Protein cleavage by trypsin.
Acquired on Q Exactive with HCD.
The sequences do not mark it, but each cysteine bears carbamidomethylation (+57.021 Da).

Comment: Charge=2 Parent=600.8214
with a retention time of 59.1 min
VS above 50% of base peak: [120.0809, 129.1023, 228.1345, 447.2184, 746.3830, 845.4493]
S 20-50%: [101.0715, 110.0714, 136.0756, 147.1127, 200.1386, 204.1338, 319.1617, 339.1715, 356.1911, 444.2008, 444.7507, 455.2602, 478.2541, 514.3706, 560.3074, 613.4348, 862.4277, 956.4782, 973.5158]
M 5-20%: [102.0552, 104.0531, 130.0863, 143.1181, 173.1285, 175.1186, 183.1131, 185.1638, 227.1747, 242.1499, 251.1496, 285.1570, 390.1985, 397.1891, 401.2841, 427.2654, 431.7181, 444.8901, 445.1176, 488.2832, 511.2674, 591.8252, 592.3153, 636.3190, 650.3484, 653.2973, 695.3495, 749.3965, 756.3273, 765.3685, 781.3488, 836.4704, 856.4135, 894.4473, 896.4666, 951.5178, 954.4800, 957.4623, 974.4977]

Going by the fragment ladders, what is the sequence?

Precursor record: m/z 600.8214 | charge 2+ | neutral mass 1199.628 Da.

y series, read from the C-terminus, beginning at water plus a proton (19.018):
y1 147.1127: +128.0949 = K
y2 204.1338: +57.0211 = G
y3 319.1617: +115.0279 = a mass that would fit D
y4 390.1985: +71.0368 = A
y5 447.2184: +57.0199 = G
y6 560.3074: +113.0890 = L/I
y7 746.3830: +186.0756 = W
y8 845.4493: +99.0663 = V
y9 973.5158: +128.0665 = Q
Last y ion to MH+: 227.12 = possibly A + R, or L/I + N, or Q + V (order not shown)

b ladder, read from the N-terminal end, beginning with a proton (1.007):
b 228.1345: +227.1272 = possibly A + R, or L/I + N, or Q + V (order not shown)
b 356.1911: +128.0566 = Q
b 455.2602: +99.0691 = V

What the steps support is <gap 227.1272>QVWLGA<gap 115.0279>GK; they leave the rest open. Leu and Ile weigh the same, so both are written L.

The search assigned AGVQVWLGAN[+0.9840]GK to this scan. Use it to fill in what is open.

AGV weighs 227.127, for the gap of 227.1272.
N[+0.9840] weighs 115.027, for the gap of 115.0279.
The peptide's calculated mass is 1199.630 Da.

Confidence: 0.99
Ions assigned: 101.0715 (a2), 129.1023 (y1-H2O), 130.0863 (y1-NH3), 147.1127 (y1), 200.1386 (a3), 204.1338 (y2), 228.1345 (b3), 242.1499 (internal-LGA), 285.1570 (internal-GVQ), 319.1617 (y3), 339.1715 (b4-NH3), 356.1911 (b4), 390.1985 (y4), 427.2654 (a5), 447.2184 (y5), 455.2602 (b5), 560.3074 (y6), 592.3153 (precursor-NH3 2+), 746.3830 (y7), 845.4493 (y8), 956.4782 (y9-NH3), 973.5158 (y9)